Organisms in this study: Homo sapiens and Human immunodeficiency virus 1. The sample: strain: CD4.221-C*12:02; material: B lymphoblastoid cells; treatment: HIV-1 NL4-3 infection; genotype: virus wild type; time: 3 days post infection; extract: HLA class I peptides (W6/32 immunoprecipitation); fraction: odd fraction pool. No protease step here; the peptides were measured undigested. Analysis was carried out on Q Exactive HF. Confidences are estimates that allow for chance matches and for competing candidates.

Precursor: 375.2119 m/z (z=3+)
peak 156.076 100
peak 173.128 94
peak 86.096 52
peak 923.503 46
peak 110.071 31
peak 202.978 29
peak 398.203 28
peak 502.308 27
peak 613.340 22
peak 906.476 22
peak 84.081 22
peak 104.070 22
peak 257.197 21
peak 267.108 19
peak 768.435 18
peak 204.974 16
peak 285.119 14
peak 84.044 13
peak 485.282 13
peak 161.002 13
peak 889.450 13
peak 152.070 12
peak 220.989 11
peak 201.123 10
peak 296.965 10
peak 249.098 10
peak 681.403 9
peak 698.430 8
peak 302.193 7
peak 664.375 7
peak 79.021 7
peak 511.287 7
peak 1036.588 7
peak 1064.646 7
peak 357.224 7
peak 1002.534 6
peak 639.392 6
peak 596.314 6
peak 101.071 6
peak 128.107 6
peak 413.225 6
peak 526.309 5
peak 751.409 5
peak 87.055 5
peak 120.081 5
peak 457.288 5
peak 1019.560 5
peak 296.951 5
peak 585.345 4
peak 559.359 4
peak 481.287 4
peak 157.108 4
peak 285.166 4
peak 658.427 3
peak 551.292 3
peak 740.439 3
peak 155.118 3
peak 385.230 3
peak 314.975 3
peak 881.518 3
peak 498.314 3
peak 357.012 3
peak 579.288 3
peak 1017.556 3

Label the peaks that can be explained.
156.076 y1 +H
285.119 y2 +E
398.203 y3 +L
511.287 y4 +I
923.503 y7 +RQQ
1036.588 y8 +I
201.123 b2 +SI
357.224 b3 +R
485.282 b4 +Q
613.340 b5 +Q
267.108 y2-H2O
906.476 y7-NH3
1019.560 y8-NH3
596.314 b5-NH3
173.128 a2
457.288 a4
585.345 a5
285.166 internal-RQ
413.225 internal-RQQ
526.309 internal-IRQQ
84.044 Imm-E-H2O
86.096 Imm-L/I
101.071 Imm-Q
110.071 Imm-H

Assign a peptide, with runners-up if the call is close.
SIRQQILEH
Estimated confidence: near certain, 99%

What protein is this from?
Ankyrin repeat domain-containing protein 18A (ANKRD18A, Q8IVF6, Homo sapiens), residues 247 to 255.

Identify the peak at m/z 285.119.
The ion y2 accounts for m/z 285.119: the last 2 residues (EH), charge 1+.